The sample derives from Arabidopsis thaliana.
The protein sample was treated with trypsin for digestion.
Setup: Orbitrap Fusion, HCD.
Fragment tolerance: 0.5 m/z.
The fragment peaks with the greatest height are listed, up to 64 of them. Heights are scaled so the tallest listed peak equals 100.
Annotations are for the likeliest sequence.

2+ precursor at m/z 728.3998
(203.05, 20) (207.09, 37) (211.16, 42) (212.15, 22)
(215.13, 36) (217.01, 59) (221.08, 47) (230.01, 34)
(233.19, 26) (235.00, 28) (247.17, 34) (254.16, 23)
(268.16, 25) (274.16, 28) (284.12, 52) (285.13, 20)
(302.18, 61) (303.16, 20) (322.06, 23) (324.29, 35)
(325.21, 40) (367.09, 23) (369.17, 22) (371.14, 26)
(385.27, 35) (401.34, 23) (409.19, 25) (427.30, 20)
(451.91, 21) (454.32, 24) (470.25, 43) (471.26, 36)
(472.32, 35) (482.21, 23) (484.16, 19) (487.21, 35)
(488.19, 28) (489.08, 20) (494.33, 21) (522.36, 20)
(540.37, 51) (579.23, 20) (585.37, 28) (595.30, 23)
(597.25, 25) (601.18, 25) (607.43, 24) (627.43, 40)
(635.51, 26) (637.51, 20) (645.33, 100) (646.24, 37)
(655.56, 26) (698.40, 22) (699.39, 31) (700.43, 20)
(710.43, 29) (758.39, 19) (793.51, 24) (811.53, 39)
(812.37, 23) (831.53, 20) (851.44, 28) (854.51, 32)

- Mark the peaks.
  y2+ +DS (221.08), y3+ +T (322.06), y6+ +PLL (645.33), y7+ +L (758.39), b3+ +GLL (284.12), b4+ +T (385.27), b6+ +DP (597.25), b7+ +T (698.40), b8+ +L (811.53), y2-H2O+ (203.05), b5-H2O+ (482.21), b6-H2O+ (579.23), b8-H2O+ (793.51), y6+ iso1 (646.24), b8+ iso1 (812.37)

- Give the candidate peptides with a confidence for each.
  GLLTDPTLPLLTDS
Assignment confidence: almost certain

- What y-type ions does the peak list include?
  y2, y3, y6 and y7.